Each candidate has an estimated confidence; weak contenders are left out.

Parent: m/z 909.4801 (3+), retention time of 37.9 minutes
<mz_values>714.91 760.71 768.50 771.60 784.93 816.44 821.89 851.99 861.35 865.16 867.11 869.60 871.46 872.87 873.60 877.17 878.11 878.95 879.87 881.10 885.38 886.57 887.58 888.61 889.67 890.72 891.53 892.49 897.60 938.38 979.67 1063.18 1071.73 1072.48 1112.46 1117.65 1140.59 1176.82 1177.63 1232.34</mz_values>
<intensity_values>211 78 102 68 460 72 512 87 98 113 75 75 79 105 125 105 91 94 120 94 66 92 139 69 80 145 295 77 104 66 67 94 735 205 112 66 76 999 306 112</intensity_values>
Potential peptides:
* VFQPLPHENKPLTLSSYQTNKER (strong, 90%)
Monoisotopic mass: 2725.4188 Da | Mass error: -0.1 ppm | Backbone bonds with an ion: 4 of 22 | Protein's organism: Mus musculus | Neutral mass: 2725.418 Da
Annotation:
ion	m/z
y7	938.38
y9	1112.46
y18(2+)	1071.73
y18(3+)	714.91
y20(2+)	1176.82
y20(3+)	784.93

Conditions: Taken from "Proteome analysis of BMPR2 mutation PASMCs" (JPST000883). This sample is of Mus musculus origin. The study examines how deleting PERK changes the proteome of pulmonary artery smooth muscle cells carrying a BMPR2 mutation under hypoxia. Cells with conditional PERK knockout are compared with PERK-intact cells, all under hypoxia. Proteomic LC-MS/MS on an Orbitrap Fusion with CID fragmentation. Recorded for this sample: material: pulmonary artery smooth muscle cells; genotype: BMPR2 mutant, PERK conditional knockout; treatment: hypoxia. For digestion, trypsin was used. MS used: Orbitrap Fusion ETD. Fragment m/z values are accurate only to about 0.5.